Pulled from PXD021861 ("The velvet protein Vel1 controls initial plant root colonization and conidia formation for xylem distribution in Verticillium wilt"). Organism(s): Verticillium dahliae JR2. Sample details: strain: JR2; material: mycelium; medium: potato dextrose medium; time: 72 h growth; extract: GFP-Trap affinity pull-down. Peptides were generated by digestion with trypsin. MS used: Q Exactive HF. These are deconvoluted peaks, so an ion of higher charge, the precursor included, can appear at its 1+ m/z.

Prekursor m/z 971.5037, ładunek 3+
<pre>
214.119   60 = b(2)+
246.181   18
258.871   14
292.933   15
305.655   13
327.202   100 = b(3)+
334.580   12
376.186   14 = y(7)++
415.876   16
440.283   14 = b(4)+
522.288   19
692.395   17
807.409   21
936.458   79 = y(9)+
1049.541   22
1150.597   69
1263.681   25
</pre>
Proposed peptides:
1) NVLISVVDRGLVNFM[Oxidation]RFGQAAFADEK 60%
Neutral mass: 2911.489 Da